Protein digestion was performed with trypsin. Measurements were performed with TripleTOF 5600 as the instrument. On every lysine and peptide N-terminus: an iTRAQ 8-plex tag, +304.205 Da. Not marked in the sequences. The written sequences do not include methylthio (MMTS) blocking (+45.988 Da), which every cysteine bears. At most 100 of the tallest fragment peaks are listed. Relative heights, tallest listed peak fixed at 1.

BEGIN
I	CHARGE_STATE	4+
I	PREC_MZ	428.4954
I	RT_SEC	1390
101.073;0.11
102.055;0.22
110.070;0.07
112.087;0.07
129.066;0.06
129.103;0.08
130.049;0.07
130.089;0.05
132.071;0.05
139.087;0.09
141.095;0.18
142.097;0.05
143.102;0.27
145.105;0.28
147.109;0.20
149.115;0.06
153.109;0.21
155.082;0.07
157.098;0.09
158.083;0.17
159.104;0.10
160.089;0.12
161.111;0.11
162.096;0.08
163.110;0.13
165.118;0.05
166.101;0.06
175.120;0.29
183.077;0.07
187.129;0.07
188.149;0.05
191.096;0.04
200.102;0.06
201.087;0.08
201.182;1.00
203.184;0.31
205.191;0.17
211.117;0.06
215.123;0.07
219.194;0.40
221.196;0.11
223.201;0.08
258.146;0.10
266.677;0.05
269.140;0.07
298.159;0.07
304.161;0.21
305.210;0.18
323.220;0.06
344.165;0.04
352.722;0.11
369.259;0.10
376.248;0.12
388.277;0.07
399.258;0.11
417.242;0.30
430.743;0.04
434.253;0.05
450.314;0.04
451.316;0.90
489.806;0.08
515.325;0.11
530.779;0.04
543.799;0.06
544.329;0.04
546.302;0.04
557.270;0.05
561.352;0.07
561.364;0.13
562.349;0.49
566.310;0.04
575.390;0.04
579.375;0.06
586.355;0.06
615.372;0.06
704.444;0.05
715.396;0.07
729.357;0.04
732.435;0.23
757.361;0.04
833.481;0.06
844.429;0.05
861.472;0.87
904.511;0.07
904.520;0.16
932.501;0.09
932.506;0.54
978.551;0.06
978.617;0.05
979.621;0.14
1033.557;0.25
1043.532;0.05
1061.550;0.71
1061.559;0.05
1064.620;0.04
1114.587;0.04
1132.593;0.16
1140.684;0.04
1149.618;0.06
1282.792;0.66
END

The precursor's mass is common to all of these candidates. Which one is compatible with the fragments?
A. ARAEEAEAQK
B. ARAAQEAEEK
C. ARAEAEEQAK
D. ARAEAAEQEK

A, namely ARAEEAEAQK.

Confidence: near certain, 99%
Assigned peaks: 451.316 is y1; 579.375 is y2; 376.248 is b1; 266.677 is b2^2; 732.435 is b4; 861.472 is b5; 932.506 is b6; 1061.550 is b7; 1132.593 is b8; 561.364 is y2-H2O; 562.349 is y2-NH3; 515.325 is b2-NH3; 586.355 is b3-NH3; 715.396 is b4-NH3; 1043.532 is b7-H2O; 1114.587 is b8-H2O; 575.390 is a3; 833.481 is a5; 904.511 is a6; 1033.557 is a7; 102.055 is E immonium; 112.087 is R-NH3 immonium; 305.210 is intact tag